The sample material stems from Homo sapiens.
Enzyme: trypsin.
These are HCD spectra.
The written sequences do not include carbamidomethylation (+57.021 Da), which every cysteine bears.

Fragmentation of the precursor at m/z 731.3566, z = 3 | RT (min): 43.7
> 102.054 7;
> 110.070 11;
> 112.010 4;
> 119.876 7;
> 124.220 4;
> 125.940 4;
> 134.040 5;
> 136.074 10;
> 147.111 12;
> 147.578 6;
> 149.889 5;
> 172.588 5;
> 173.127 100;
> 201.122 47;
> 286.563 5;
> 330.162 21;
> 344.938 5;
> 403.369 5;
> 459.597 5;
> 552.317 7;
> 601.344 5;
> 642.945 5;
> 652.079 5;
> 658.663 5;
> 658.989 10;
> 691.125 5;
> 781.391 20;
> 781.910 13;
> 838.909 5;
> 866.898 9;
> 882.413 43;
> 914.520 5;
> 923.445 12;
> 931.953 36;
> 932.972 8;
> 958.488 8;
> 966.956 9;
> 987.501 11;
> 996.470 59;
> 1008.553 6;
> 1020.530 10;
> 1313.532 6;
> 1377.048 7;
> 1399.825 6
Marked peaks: [(147.111, "y1+ +K"), (781.391, "y12++"), (838.909, "y13++ +D"), (882.413, "y14++ +S"), (931.953, "y15++ +V"), (996.470, "y16++ +E"), (201.122, "b2+ +SL"), (330.162, "b3+ +E"), (966.956, "b16++"), (923.445, "y15-NH3++"), (173.127, "a2+"), (102.054, "Imm-E"), (110.070, "Imm-H"), (136.074, "Imm-Y")]
Sequences that fit:
- SLEVSDTRFHSFSFYELK (0.90)
Formula: C101H146N24O31
Intensity explained: 67%
Cleavages seen: 7 of 17
Protein match: Interleukin-1 receptor-associated kinase 4 (IRAK4, Q9NWZ3)
Organism: Homo sapiens
Observed mass: 2191.048 Da
Residues whose order the peaks leave open: S1-L2, T7-E16